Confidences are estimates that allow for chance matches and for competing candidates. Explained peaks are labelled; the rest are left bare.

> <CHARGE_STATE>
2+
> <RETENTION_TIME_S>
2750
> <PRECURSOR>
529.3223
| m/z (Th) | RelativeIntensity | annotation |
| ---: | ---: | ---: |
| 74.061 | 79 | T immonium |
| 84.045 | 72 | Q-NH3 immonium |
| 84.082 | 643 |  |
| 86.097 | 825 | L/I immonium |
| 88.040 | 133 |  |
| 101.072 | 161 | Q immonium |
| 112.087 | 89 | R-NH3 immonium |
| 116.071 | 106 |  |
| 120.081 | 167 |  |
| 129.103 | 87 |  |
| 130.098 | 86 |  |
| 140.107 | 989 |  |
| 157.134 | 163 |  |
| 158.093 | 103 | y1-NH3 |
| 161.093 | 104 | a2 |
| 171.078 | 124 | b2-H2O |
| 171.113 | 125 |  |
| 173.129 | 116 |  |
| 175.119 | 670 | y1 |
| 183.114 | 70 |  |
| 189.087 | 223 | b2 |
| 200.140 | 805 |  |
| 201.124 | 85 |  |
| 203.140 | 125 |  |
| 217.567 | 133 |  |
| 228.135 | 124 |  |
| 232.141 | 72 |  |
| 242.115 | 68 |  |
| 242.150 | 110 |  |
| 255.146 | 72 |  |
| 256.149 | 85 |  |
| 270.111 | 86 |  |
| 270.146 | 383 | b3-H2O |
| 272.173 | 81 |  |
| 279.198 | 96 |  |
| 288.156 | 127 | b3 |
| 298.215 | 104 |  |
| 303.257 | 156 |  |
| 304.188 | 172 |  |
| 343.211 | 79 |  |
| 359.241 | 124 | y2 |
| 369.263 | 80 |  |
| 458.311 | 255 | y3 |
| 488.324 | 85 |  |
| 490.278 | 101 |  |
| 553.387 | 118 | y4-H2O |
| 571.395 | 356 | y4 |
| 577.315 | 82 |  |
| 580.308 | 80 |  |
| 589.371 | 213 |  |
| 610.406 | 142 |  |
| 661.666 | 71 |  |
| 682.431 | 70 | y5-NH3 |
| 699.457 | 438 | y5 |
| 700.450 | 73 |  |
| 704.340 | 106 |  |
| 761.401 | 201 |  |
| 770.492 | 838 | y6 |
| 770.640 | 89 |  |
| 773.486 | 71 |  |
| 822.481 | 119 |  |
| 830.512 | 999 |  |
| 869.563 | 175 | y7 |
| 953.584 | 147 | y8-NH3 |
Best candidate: STVAQLVK(prop)R
Match confidence: probable, 90%
Mods: propionylation on K8
Precursor error: +0.9 ppm
Bonds covered: 7 of 8
Source protein: ATP synthase F(1) complex subunit alpha, mitochondrial (ATP5F1A, P25705)
Taxon: Homo sapiens
Observed mass: 1056.630 Da

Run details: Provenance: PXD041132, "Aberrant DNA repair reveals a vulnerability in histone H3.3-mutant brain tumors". Sample organism: Homo sapiens. Sample details: strain: U2OS; material: cells (histone gel bands from total extract). Enzyme used for proteolysis: trypsin. Measured on Q Exactive HF (HCD).